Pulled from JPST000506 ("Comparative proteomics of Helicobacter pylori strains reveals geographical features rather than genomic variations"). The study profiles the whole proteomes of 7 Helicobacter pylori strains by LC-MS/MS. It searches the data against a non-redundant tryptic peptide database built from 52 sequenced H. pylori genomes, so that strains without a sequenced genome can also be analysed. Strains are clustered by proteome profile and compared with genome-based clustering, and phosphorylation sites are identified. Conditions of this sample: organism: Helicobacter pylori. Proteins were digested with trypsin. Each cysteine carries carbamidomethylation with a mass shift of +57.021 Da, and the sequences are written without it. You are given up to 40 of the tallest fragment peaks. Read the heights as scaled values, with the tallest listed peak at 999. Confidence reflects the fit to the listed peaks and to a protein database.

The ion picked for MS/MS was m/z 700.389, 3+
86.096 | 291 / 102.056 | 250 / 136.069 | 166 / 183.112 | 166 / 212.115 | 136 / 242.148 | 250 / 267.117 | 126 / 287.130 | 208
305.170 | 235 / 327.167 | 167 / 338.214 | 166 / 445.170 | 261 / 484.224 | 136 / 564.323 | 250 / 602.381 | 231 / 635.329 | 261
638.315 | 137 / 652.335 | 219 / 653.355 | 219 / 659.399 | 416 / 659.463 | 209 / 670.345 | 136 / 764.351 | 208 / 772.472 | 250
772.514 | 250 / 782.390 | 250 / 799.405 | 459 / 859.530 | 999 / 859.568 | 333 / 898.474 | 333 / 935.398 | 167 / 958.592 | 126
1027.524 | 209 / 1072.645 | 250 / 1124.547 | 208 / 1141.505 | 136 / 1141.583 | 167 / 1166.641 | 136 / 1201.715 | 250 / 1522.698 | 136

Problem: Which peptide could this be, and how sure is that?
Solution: QLISNNEVENVSIGQTLIK, very strong, 99%

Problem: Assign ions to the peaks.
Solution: 86.096 (immonium L/I), 102.056 (immonium E), 242.148 (b2), 338.214 (b3-NH3), 445.170 (SNNE internal), 602.381 (y5), 652.335 (b6-H2O), 659.399 (y6), 670.345 (b6), 799.405 (b7), 859.530 (y8), 898.474 (b8), 958.592 (y9), 1027.524 (b9), 1072.645 (y10)

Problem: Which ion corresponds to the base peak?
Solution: That peak, m/z 859.530, is y8: the last 8 residues (SIGQTLIK), charge 1+.

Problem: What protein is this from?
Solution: ATP-dependent zinc metalloprotease FtsH (ftsH, P71408, Helicobacter pylori), residues 58 to 76.

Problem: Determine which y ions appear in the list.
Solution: y5, y6, y8, y9 and y10.